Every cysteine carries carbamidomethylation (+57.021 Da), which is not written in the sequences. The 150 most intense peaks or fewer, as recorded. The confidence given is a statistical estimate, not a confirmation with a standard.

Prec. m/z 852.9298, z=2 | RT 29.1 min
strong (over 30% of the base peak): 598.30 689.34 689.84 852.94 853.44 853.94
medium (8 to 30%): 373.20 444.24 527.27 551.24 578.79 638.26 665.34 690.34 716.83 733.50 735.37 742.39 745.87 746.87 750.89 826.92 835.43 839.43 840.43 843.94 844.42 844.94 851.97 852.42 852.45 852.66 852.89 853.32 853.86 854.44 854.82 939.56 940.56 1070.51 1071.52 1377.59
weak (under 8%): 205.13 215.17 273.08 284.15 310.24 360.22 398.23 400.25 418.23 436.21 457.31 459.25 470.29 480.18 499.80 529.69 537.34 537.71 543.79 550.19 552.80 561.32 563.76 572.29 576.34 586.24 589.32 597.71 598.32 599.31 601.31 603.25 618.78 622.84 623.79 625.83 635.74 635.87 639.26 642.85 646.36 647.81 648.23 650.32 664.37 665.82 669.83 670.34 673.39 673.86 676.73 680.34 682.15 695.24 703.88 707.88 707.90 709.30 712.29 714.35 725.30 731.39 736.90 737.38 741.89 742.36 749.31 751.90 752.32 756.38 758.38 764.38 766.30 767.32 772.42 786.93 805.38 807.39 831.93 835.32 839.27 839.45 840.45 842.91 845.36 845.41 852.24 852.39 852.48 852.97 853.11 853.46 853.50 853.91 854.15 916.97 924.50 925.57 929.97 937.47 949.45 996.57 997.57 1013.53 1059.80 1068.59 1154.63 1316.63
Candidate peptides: {"LTIPTARSVGASDGSSW": "99%"}
Formula: C73H117N21O26
Matched intensity: 18%
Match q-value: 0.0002
Stretches of unproven order: L1-T2, P4-S8, G14-S16
Peak annotations: 205.13 [y1]; 215.17 [b2]; 310.24 [b3-H2O]; 418.23 [y4-H2O]; 436.21 [y4]; 551.24 [y5]; 638.26 [y6]; 639.26 [y6+i]; 689.34 [y14(2+)]; 709.30 [y7]; 735.37 [b7-H2O]; 745.87 [y15(2+)]; 766.30 [y8]; 840.43 [b8]; 843.94 [parent-H2O(2+)]; 939.56 [b9]; 940.56 [b9+i]; 996.57 [b10]; 997.57 [b10+i]; 1154.63 [b12]; 1377.59 [y14]

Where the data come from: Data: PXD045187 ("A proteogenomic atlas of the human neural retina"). Sample: Homo sapiens. Sample conditions: material: neural retina; clinical group: healthy (no visual impairment). The protease used was chymotrypsin. The instrument was timsTOF Pro 2. Fragments were measured at unit resolution, so match them within 0.5 m/z.